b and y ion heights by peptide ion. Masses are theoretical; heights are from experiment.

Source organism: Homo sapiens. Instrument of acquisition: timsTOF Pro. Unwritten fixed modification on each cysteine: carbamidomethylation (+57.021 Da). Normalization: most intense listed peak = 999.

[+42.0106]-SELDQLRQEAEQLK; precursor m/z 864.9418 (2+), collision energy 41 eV
372.177 825 b3
388.255 999 y3
487.203 581 b4
517.298 709 y4
615.262 511 b5
717.378 743 y6
845.436 523 y7
884.447 709 b7
1012.506 616 b8
1341.628 256 b11

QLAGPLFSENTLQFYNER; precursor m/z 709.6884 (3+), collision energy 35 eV
242.150 999 b2
370.208 258 b4
774.360 509 y12 2+
830.902 721 y13 2+
879.428 423 y14 2+
943.458 417 y16 2+
943.488 569 b9
969.479 60 y7
1000.000 185 y17 2+

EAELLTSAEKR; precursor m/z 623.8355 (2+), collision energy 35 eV
303.214 482 y2
330.130 488 b3
443.214 418 b4
503.294 465 y4
556.298 186 b5
590.326 412 y5
691.373 999 y6
804.457 354 y7
917.541 407 y8
1046.584 331 y9

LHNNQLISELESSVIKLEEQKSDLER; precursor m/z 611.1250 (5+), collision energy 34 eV
240.122 999 b4 2+
365.193 246 b3
417.235 565 b7 2+
417.246 500 y3
479.236 673 b4
532.273 521 y4
607.295 753 b5
619.305 622 y5
687.865 767 y11 2+
720.379 384 b6
747.400 688 y6
793.941 456 y13 2+
837.457 536 y14 2+
880.973 905 y15 2+
945.494 442 y16 2+
1002.036 492 y17 2+
1004.501 65 y8
1110.074 579 y19 2+
1133.543 376 y9
1246.627 159 y10
1374.724 391 y11

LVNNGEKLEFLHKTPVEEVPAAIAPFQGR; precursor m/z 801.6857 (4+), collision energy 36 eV
327.203 457 b3
507.267 564 y4
514.288 535 y10 2+
604.320 685 y5
675.357 599 y6
788.441 364 y7
859.478 371 y8
868.489 999 b8
930.516 243 y9
975.028 521 b17 2+
997.531 578 b9
1027.568 350 y10
1030.568 392 y19 2+
1039.549 464 b18 2+
1089.084 421 b19 2+

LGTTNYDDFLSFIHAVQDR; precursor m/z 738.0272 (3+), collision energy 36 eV
363.188 935 y6 2+
418.204 435 y3
487.251 346 b5
493.264 647 y8 2+
517.273 941 y4
536.780 519 y9 2+
588.310 519 y5
593.322 480 y10 2+
650.314 723 b6
666.857 775 y11 2+
724.370 506 y12 2+
725.369 480 y6
781.884 442 y13 2+
838.453 384 y7
863.415 768 y14 2+
920.437 999 y15 2+
961.968 538 b17 2+
970.961 416 y16 2+
985.521 506 y8
1027.437 58 b9
1049.995 416 y18 2+
1072.553 288 y9
1185.637 378 y10

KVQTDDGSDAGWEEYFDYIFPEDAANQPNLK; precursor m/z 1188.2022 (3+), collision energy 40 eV
471.293 858 y4
598.799 484 y11 2+
599.351 521 y5
672.333 999 y12 2+
687.331 392 b6
713.394 306 y6
759.821 343 b14 2+
784.431 300 y7
855.468 527 y8
970.495 380 y9
972.400 313 b17 2+
1022.986 368 y17 2+
1053.932 478 b18 2+
1099.538 178 y10
1110.474 619 b19 2+
1152.029 405 y19 2+
1184.008 736 b20 2+
1196.591 319 y11
1343.659 165 y12
1518.634 196 b14
1546.657 380 b27 2+